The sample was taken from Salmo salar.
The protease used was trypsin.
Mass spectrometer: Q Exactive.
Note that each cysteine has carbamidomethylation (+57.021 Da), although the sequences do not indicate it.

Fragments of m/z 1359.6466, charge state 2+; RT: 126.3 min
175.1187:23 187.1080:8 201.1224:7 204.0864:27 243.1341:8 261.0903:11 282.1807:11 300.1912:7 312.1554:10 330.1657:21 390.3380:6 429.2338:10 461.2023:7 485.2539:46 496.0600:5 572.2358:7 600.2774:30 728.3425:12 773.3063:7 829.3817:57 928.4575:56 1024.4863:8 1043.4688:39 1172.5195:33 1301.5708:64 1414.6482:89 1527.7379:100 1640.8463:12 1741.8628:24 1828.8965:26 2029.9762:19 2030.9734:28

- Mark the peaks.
  m/z 175.1187: y1
m/z 187.1080: b2
m/z 201.1224: int(SL)
m/z 243.1341: int(LE)
m/z 261.0903: int(EM)
m/z 282.1807: b3-H2O
m/z 300.1912: b3
m/z 312.1554: int(SLE-H2O)
m/z 330.1657: int(SLE)
m/z 429.2338: b4
m/z 485.2539: y3
m/z 600.2774: y4
m/z 728.3425: y5
m/z 829.3817: y6
m/z 928.4575: y7
m/z 1043.4688: y8
m/z 1172.5195: y9
m/z 1301.5708: y10
m/z 1414.6482: y11
m/z 1527.7379: y12
m/z 1741.8628: y14
m/z 1828.8965: y15
m/z 2029.9762: y18
m/z 2030.9734: y18 isotope

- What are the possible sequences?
  VSLEMEGGSSTILLEEDVTQDFYR 99%

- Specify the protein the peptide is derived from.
  Alpha-2-macroglobulin isoform X1 (LOC106612540, A0ABM3FAX4), residues 67 to 90; it is shared, with other genes numbering 1.